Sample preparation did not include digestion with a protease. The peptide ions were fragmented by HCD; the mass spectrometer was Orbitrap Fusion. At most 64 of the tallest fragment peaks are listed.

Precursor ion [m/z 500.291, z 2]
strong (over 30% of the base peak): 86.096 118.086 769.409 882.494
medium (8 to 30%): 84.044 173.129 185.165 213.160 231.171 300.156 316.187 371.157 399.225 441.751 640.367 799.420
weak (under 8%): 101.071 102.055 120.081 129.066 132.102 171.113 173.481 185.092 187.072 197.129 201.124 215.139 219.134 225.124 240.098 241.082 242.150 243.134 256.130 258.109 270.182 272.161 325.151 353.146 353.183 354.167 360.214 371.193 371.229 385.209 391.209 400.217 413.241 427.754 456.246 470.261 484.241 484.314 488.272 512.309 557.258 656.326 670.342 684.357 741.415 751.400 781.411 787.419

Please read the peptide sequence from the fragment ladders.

Neutral mass 998.567 Da (precursor m/z 500.291, 2+).

y ions read from the C-terminal end; the starting point is water plus a proton (19.018):
y1 118.086: +99.068 = V
y2 231.171: +113.085 = L/I
y3 360.214: +129.043 = E
y4 488.272: +128.058 = Q
y(n) 787.419: +299.147 = a gap that fits L/I + W (order open)
From the last y ion up to MH+: 212.16 = a gap that fits L/I + V (order open)

b series, N-terminal end first, starting from the mass of a proton (1.007):
b2 213.160: +212.153 = a gap that fits L/I + V (order open)
b3 270.182: +57.022 = G
b4 399.225: +129.043 = E
b5 512.309: +113.084 = L/I
b6 640.367: +128.058 = Q
b7 769.409: +129.042 = E
b8 882.494: +113.085 = L/I
From the final b ion to the whole peptide (MH+ minus water): 99.07 = V

Reading, N- to C-terminus: [212.153]GELQELV (unresolved stretches are given as masses). Each L may be isoleucine.

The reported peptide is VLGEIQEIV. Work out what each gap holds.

The gap of 212.153 is VL, calculated 212.152.
Whole peptide: calculated 998.565 Da, measured 998.567.

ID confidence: 99%
Identified fragments: 84.044 -> immonium E-H2O, 86.096 -> immonium L/I, 101.071 -> immonium Q, 102.055 -> immonium E, 118.086 -> y1, 171.113 -> LG internal, 185.165 -> a2, 187.072 -> GE internal, 213.160 -> b2, 215.139 -> EI-CO internal, 225.124 -> EI-H2O internal, 231.171 -> y2, 240.098 -> QE-H2O internal, 242.150 -> IQ internal, 243.134 -> EI internal, 258.109 -> QE internal, 270.182 -> b3, 300.156 -> LGE internal, 353.183 -> EIQ-H2O internal, 360.214 -> y3, 371.193 -> EIQ internal, 371.229 -> a4, 399.225 -> b4, 413.241 -> LGEI internal, 470.261 -> y4-H2O, 484.314 -> a5, 488.272 -> y4, 512.309 -> b5, 640.367 -> b6, 741.415 -> a7, 751.400 -> b7-H2O, 769.409 -> b7, 787.419 -> y7, 882.494 -> b8